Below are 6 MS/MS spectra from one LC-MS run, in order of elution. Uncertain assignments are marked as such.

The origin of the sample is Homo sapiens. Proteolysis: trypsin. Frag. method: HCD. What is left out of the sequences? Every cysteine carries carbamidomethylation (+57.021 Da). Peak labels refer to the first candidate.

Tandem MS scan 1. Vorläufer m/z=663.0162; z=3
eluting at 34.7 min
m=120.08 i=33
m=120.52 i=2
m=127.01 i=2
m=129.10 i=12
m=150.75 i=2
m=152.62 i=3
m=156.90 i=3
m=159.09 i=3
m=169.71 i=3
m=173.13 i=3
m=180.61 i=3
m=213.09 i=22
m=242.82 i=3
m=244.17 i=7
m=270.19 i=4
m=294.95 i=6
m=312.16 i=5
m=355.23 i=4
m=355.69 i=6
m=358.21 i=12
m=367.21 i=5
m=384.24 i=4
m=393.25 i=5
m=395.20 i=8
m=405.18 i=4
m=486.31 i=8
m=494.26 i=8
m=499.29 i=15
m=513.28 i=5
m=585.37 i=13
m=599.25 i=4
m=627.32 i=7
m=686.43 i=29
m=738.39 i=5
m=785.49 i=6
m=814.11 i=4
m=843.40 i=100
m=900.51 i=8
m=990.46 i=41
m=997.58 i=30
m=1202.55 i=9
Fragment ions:
120.08,Imm-F
129.10,y1-H2O
213.09,PD internal
244.17,y2
270.19,b2
312.16,PDV internal
355.69,b6-H2O 2+
358.21,y3
367.21,b3-NH3
384.24,b3
393.25,y7 2+
486.31,y4
499.29,y9 2+
513.28,b4
585.37,y5
627.32,b5
686.43,y6
785.49,y7
843.40,b7
900.51,y8
990.46,b8
997.58,y9
1202.55,b10
Best hit: RLNENTDFPDVTVKNPK - 99%
Explained intensity: 84%; Cleavages seen: 13 of 16

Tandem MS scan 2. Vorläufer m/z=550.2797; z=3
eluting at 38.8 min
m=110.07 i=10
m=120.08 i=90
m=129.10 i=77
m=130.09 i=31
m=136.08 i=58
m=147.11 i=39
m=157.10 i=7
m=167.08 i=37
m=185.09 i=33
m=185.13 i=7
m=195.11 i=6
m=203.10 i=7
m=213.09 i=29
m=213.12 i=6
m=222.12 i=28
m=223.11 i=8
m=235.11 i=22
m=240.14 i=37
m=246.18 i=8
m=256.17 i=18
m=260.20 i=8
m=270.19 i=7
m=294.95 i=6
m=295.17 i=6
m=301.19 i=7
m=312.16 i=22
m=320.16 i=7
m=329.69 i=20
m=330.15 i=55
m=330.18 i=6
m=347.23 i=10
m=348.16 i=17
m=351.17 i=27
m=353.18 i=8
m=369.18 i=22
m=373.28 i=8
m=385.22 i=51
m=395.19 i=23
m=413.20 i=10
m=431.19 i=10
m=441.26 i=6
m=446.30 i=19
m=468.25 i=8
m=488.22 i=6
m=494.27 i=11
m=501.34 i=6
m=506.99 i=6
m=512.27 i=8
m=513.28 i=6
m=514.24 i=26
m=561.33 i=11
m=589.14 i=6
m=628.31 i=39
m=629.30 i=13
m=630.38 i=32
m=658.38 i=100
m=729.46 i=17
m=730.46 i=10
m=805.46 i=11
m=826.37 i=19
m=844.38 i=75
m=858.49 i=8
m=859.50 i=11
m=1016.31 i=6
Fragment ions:
120.08,Imm-F
129.10,y1-H2O
130.09,y1-NH3
147.11,y1
246.18,y2
270.19,b2
312.16,PDV internal
329.69,y6 2+
347.23,y3
385.22,b3
413.20,PDVT internal
446.30,y4
512.27,PDVTV internal
561.33,y5
628.31,b5
658.38,y6
805.46,y7
826.37,b7-H2O
844.38,b7
Best hit: RLN(+0.98)ENTDFPDVTVK - 70% or RLNEN(+0.98)TDFPDVTVK - 30%

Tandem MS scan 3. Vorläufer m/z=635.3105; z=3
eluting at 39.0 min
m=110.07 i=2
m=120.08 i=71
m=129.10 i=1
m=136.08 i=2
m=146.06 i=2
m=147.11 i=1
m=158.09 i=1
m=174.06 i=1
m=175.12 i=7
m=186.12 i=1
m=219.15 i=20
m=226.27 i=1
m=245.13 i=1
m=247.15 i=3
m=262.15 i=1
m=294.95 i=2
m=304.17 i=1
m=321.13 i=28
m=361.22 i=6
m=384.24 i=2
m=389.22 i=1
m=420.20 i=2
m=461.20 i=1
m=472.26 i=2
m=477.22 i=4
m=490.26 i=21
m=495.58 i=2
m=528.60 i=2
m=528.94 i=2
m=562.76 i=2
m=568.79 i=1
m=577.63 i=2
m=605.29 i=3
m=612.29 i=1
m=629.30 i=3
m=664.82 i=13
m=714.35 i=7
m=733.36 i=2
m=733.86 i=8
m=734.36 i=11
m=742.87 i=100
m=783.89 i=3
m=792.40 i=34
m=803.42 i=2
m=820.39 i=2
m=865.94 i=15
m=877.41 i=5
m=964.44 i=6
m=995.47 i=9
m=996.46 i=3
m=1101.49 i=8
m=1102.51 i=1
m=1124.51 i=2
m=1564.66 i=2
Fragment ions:
110.07,Imm-H
120.08,Imm-F
146.06,a1
158.09,y1-NH3
174.06,b1
175.12,y1
219.15,FV-CO internal
245.13,y2-NH3
247.15,FV internal
262.15,y2
304.17,FVG internal
321.13,b2
361.22,y3
384.24,GVAR internal
420.20,b3
472.26,y4-H2O
477.22,b4
490.26,y4
495.58,y14 3+
528.60,y15 3+
528.94,y15 3+ M+1
605.29,y5
629.30,y11 2+
664.82,y12 2+
714.35,y13 2+
733.86,y14-H2O 2+
734.36,y14-NH3 2+
742.87,y14 2+
783.89,y15-NH3 2+
792.40,y15 2+
803.42,b7
820.39,y7
865.94,y16 2+
877.41,y8
964.44,y9
1101.49,y10
Best hit: (+42.01)-MFVGVARHSGSQDEVSR - 99%
Explained intensity: 92%; Cleavages seen: 15 of 16

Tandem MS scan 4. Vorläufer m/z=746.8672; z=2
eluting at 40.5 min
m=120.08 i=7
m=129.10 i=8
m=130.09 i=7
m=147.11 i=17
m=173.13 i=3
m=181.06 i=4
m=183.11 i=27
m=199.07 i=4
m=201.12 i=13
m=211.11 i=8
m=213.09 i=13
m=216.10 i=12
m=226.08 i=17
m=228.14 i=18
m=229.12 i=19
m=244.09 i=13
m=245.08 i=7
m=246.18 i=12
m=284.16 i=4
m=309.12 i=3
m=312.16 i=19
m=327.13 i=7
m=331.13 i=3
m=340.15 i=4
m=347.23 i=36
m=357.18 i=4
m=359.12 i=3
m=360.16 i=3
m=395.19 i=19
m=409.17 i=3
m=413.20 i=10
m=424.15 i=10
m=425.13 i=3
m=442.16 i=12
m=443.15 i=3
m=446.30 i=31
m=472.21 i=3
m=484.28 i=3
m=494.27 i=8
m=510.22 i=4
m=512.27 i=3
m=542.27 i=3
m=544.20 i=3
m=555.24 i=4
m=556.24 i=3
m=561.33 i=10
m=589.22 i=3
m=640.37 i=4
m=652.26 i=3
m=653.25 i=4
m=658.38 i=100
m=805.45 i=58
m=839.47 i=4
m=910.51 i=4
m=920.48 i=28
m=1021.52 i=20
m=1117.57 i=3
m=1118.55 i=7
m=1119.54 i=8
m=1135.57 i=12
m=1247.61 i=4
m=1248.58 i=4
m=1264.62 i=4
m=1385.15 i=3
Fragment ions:
120.08,Imm-F
129.10,y1-H2O
130.09,y1-NH3
147.11,y1
201.12,a2
211.11,b2-H2O
213.09,PD internal
216.10,NT internal
226.08,EN-H2O internal
229.12,b2
244.09,EN internal
245.08,N(+0.98)E internal
246.18,y2
312.16,PDV internal
331.13,NTD internal
340.15,b3-H2O
347.23,y3
359.12,N(+0.98)EN internal
360.16,DFP internal
413.20,PDVT internal
446.30,y4
472.21,b4
512.27,PDVTV internal
555.24,b5-H2O
561.33,y5
640.37,y6-H2O
658.38,y6
805.45,y7
920.48,y8
1021.52,y9
1135.57,y10
1264.62,y11
Best hit: LN(+0.98)ENTDFPDVTVK - 65% or LNENTDFPDVTVK with an M+1 precursor - 30%

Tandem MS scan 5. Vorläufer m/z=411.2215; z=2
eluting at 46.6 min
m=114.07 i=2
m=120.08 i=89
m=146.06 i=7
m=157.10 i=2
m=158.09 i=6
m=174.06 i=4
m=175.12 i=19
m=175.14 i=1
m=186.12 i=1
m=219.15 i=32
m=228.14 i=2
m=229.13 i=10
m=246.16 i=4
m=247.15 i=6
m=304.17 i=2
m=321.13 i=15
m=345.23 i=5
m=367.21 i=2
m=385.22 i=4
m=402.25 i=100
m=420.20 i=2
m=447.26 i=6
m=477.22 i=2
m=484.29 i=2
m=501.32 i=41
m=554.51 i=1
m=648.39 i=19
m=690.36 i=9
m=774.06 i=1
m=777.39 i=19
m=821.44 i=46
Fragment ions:
120.08,Imm-F
146.06,a1
157.10,VG internal
158.09,y1-NH3
174.06,b1
175.12,y1
219.15,FV-CO internal
228.14,GVA internal
229.13,y2-NH3
246.16,y2
247.15,FV internal
304.17,FVG internal
321.13,b2
345.23,y3
385.22,y4-NH3
402.25,y4
420.20,b3
477.22,b4
484.29,y5-NH3
501.32,y5
648.39,y6
821.44,precursor
Best hit: (+42.01)-MFVGVAR - 99%
Explained intensity: 91%; Cleavages seen: 6 of 6

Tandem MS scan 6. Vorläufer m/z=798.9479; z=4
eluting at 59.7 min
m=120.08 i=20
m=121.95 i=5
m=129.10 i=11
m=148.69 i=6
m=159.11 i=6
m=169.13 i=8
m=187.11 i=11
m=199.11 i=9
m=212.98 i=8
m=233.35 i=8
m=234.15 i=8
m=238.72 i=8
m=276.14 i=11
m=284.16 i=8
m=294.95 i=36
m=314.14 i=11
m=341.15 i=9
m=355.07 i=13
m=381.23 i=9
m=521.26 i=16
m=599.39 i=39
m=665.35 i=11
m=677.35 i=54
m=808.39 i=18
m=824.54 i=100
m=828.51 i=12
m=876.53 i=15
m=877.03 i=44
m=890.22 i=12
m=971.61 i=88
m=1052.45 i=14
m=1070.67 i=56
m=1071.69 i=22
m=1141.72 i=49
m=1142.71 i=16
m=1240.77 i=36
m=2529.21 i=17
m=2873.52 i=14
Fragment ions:
120.08,Imm-F
199.11,PT internal
276.14,FQ internal
314.14,PTD internal
599.39,y5
824.54,y7
876.53,y16 2+
971.61,y8
1070.67,y9
1141.72,y10
1240.77,y11
Best hit: (+42.01)-EGNKPVLFQGNTNPTDVVVAVFPKPLITR - 90%
Explained intensity: 52%; Cleavages seen: 7 of 28